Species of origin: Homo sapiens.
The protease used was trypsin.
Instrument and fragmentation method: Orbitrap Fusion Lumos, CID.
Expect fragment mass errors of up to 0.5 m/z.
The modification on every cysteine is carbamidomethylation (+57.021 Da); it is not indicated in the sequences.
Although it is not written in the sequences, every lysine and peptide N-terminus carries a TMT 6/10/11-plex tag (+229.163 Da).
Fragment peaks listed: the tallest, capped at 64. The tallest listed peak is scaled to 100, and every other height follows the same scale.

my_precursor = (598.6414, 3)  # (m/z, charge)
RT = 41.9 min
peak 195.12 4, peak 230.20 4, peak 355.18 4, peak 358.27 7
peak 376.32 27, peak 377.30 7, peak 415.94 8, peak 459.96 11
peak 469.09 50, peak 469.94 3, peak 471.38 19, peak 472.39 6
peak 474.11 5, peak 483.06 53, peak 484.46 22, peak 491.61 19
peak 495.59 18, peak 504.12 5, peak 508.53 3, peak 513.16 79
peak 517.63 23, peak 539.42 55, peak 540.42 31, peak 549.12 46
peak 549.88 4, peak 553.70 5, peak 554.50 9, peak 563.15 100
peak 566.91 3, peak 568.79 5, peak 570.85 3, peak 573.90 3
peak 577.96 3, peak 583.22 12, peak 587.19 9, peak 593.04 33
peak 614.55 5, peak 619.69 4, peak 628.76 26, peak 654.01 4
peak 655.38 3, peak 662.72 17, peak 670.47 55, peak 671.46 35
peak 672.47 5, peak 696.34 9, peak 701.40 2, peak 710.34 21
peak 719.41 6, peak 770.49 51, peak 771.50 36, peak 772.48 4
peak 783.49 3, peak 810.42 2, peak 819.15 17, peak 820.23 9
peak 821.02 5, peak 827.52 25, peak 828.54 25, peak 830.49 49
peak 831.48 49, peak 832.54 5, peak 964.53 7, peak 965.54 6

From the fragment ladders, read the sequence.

The 3+ precursor ion, m/z 598.6414, has neutral mass 1792.902 Da.

y ladder, starting at 19.018 for water plus a proton, read from the C-terminus:
y1 376.32: +357.30 = K(+229.16)
y2 539.42: +163.10 = Y
y3 670.47: +131.05 = M
y4 830.49: +160.02 = C(+57.02)
MH+ - last y ion: 963.42 = a gap that this step does not resolve

b-ion ladder, read starting at the N-terminus, from a single proton (1.007):
b1 358.27: +357.26 = Q with the terminal +229.16
b2 471.38: +113.11 = L/I
b4 655.38: +184.00 = a gap that could be A + L/I, or P + S
b5 770.49: +115.11 = D
b6 827.52: +57.03 = G
b7 964.53: +137.01 = H

That gives QL<184.00>DGHCMYK; these steps do not settle the rest. L stands for leucine or isoleucine, which have the same mass.

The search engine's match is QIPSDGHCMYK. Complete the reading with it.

184.00 = PS (calculated 184.085)
Whole peptide: calculated 1792.901 Da, measured 1792.902.

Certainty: confident
Fragment annotation: 358.27 is b(1) | 376.32 is y(1) | 377.30 is y(1) M+1 | 415.94 is y(4)²⁺ | 471.38 is b(2) | 472.39 is b(2) M+1 | 483.06 is b(7)²⁺ | 484.46 is y(5)²⁺ | 513.16 is y(6)²⁺ | 539.42 is y(2) | 563.15 is b(8)²⁺ | 593.04 is precursor-H2O³⁺ | 628.76 is b(9)²⁺ | 655.38 is b(4) | 662.72 is y(9)²⁺ | 670.47 is y(3) | 770.49 is b(5) | 827.52 is b(6) | 830.49 is y(4) | 964.53 is b(7)